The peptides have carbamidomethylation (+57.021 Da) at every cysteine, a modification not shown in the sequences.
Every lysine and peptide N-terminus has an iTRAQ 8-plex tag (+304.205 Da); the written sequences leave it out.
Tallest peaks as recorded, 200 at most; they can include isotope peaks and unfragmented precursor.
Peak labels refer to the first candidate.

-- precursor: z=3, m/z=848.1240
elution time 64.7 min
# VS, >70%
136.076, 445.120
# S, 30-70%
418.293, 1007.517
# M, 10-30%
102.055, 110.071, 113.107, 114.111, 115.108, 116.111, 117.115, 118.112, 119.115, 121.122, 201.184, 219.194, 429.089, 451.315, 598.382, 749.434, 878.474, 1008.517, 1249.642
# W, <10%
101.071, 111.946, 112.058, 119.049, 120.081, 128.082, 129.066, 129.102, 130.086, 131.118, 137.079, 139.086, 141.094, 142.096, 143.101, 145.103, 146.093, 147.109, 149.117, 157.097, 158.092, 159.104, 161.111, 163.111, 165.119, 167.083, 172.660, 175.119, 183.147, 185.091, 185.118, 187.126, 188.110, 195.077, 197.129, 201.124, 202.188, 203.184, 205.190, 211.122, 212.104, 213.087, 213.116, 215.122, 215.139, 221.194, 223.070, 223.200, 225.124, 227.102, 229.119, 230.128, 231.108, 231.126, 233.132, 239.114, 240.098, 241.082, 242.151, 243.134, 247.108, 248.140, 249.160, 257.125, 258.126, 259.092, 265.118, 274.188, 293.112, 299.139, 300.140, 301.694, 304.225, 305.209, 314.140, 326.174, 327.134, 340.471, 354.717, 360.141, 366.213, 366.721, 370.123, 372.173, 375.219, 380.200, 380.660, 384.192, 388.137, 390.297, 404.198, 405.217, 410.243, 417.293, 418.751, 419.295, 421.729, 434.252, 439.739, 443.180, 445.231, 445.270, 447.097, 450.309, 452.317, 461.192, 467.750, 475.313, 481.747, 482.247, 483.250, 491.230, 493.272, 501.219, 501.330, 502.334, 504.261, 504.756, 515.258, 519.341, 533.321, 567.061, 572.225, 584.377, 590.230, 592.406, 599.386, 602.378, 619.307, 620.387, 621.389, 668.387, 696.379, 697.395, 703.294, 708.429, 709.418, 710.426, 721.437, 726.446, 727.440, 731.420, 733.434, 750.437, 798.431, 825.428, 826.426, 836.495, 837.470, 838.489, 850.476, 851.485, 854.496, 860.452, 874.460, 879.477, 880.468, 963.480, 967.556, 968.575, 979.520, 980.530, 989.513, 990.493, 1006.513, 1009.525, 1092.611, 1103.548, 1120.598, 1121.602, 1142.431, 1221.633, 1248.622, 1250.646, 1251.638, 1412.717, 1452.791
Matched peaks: 451.32 -> y1, 598.38 -> y2, 726.45 -> y3, 854.50 -> y4, 418.29 -> b1, 519.34 -> b2, 620.39 -> b3, 749.43 -> b4, 878.47 -> b5, 1007.52 -> b6, 1120.60 -> b7, 1249.64 -> b8, 1412.72 -> b9, 708.43 -> y3-H2O, 709.42 -> y3-NH3, 836.50 -> y4-H2O, 837.47 -> y4-NH3, 501.33 -> b2-H2O, 602.38 -> b3-H2O, 731.42 -> b4-H2O, 860.45 -> b5-H2O, 989.51 -> b6-H2O, 390.30 -> a1, 721.44 -> a4, 850.48 -> a5, 979.52 -> a6, 1092.61 -> a7, 1221.63 -> a8, 215.14 -> int EI-CO, 225.12 -> int EI-H2O, 241.08 -> int EE-H2O, 242.15 -> int IQ, 243.13 -> int EI, 257.13 -> int QQ, 259.09 -> int EE, 265.12 -> int EY-CO, 293.11 -> int EY, 299.14 -> int YY-CO, 327.13 -> int YY, 360.14 -> int TEE, 370.12 -> int EEE-H2O, 372.17 -> int EEI, 388.14 -> int EEE, 405.22 -> int YIQ, 461.19 -> int TTEE, 501.22 -> int EEEI, 101.07 -> immonium Q, 102.06 -> immonium E, 136.08 -> immonium Y, 305.21 -> cleaved tag, 113.11 -> tag reporter, 114.11 -> tag reporter, 115.11 -> tag reporter, 116.11 -> tag reporter, 117.12 -> tag reporter, 118.11 -> tag reporter, 119.12 -> tag reporter, 121.12 -> tag reporter, 137.08 -> immonium Y isotope, 258.13 -> int QQ isotope, 300.14 -> int YY-CO isotope, 419.30 -> b1 isotope, 452.32 -> y1 isotope, 502.33 -> b2-H2O isotope, 599.39 -> y2 isotope, 621.39 -> b3 isotope, 710.43 -> y3-NH3 isotope, 727.44 -> y3 isotope, 750.44 -> b4 isotope, 851.49 -> a5 isotope, 879.48 -> b5 isotope, 880.47 -> b5 2nd isotope, 980.53 -> a6 isotope, 1008.52 -> b6 isotope, 1009.53 -> b6 2nd isotope, 1121.60 -> b7 isotope, 1250.65 -> b8 isotope, 1251.64 -> b8 2nd isotope
Top hit: ITTEEEIEYYIQQFK
Reliability: 99%
Also possible: -
Chemical formula: C103[13C]14H180N24[15N]2O36
Calculated monoisotopic mass: 2541.3464 Da
Precursor error: +1.5 ppm
Backbone bonds with an ion: 13 of 14
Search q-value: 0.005
Precursor neutral mass: 2541.350 Da
Stretches of unproven order: Y10-I11

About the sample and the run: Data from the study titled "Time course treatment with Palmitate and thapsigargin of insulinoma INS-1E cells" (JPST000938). Sampled organism(s): Rattus rattus. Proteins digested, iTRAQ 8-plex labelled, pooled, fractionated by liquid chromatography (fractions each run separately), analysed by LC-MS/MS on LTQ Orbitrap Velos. Sample details: material: INS-1E insulinoma cells; strain: INS-1E. The proteins were cleaved with trypsin. The spectra come from LTQ Orbitrap Velos, and fragmentation was by HCD.